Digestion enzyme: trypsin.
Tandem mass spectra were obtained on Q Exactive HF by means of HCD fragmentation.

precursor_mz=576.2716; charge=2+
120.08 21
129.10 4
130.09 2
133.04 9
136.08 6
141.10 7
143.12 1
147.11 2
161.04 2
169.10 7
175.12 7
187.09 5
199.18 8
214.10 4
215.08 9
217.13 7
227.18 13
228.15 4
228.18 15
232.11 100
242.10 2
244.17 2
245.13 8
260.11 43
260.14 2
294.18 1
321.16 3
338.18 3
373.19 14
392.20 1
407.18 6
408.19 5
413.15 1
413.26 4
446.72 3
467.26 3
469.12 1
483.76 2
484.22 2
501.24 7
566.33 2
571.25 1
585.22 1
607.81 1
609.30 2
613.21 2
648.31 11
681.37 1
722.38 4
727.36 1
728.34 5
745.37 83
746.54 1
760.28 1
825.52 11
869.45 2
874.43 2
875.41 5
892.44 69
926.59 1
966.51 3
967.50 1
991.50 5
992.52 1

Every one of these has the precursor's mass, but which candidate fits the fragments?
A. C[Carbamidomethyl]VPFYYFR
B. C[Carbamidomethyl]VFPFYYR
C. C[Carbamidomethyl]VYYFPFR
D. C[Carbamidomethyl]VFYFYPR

Selected: B, C[Carbamidomethyl]VFPFYYR. Matches (b and y ions) = 6 for A, 11 for B, 5 for C and 8 for D.

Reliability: confident, 99%
Assigned peaks: 120.08 -> imm F | 133.04 -> a1 | 136.08 -> imm Y | 175.12 -> y1 | 217.13 -> internal FP-CO | 232.11 -> a2 | 242.10 -> b2-H2O | 245.13 -> internal FP | 260.11 -> b2 | 321.16 -> y2-NH3 | 338.18 -> y2 | 373.19 -> y5(2+) | 392.20 -> internal FPF | 407.18 -> b3 | 408.19 -> internal PFY | 446.72 -> y6(2+) | 484.22 -> y3-NH3 | 501.24 -> y3 | 571.25 -> internal PFYY | 648.31 -> y4 | 728.34 -> y5-NH3 | 745.37 -> y5 | 875.41 -> y6-NH3 | 892.44 -> y6 | 991.50 -> y7